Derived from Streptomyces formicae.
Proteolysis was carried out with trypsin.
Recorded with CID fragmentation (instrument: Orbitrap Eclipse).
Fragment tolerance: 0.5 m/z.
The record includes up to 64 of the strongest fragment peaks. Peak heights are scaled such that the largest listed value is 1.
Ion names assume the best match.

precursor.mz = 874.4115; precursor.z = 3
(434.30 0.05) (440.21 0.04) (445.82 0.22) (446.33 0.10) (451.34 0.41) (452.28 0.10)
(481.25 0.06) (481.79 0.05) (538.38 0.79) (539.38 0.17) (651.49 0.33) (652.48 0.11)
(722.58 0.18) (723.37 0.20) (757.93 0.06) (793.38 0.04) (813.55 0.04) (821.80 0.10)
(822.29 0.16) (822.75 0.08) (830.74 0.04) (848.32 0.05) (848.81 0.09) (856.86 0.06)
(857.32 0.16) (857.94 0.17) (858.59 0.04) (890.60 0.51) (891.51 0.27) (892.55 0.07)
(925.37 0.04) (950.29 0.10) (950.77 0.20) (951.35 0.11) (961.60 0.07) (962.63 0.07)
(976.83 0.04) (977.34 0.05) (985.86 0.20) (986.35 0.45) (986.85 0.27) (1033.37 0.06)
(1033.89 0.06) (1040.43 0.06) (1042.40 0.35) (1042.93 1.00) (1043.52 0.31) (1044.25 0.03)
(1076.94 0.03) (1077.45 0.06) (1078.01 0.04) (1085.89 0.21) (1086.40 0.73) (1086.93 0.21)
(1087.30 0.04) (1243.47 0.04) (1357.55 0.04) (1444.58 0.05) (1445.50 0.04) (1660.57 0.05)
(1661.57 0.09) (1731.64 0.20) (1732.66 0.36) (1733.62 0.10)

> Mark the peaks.
y(1) +K[TMTpro] 451.34
y(2) +S 538.38
y(3) +L 651.49
y(4) +A 722.58
y(6) +PA 890.60
y(6)(2+) 445.82
y(7) +A 961.60
y(7)(2+) 481.25
y(14)(2+) 848.81
b(1) +[TMTpro]-E 434.30
b(4) +SDS 723.37
b(6) +SD 925.37
b(7) +D 1040.43
b(10) +SDD 1357.55
b(11) +S 1444.58
b(13) +SE 1660.57
b(14) +A 1731.64
b(16)(2+) +PA 950.77
b(17)(2+) +A 986.35
b(18)(2+) +L 1042.93
b(19)(2+) +S 1086.40
b(13)-H2O(2+) 821.80
b(14)-H2O(2+) 857.32
b(17)-H2O(2+) 976.83
b(18)-H2O(2+) 1033.37
b(19)-H2O(2+) 1076.94
y(1)+i 452.28
y(2)+i 539.38
y(3)+i 652.48
y(6)+i 891.51
b(11)+i 1445.50

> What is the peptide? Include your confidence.
[TMTpro]-ESDSSDDSDDSSEAPAALSK[TMTpro]
Match probability: 99%

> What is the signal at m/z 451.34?
m/z 451.34, ion y(1), the last residue (K), charge 1+.

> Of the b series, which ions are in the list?
b1, b4, b6, b7, b10, b11, b13, b14, b16, b17, b18 and b19.

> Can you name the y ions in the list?
y1, y2, y3, y4, y6, y7 and y14.